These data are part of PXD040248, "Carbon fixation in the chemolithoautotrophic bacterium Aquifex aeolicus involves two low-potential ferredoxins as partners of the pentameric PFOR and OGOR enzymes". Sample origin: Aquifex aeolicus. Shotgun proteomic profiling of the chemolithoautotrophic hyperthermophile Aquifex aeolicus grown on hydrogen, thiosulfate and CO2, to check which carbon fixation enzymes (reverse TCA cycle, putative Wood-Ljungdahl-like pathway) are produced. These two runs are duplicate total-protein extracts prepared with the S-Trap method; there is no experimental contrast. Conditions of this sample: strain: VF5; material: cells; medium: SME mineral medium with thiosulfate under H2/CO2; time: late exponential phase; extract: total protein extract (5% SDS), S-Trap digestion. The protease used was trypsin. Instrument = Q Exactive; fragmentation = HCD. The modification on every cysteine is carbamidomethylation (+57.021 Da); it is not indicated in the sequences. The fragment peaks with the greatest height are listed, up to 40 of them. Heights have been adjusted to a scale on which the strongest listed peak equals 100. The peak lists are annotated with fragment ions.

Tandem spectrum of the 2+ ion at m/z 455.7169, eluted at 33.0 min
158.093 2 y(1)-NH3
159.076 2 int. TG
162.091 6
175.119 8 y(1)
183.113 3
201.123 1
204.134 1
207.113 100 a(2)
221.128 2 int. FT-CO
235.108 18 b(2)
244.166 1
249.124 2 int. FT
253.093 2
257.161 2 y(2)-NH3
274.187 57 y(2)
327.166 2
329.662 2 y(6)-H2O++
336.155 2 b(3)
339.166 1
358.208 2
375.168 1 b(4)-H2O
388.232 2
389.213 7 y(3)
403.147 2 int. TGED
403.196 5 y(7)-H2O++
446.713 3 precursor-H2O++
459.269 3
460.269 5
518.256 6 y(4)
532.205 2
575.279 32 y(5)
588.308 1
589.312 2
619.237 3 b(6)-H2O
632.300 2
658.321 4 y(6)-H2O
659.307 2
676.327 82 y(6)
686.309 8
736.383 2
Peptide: SFTGEDVR [0.99]
Chemical formula: C38H59N11O15 | Theoretical neutral mass: 909.4192 Da | Error: +0.0 ppm | Share of listed intensity explained: 87% | Protein's organism: Aquifex aeolicus | Observed mass: 909.419 Da | Residues whose order the peaks leave open: S1-F2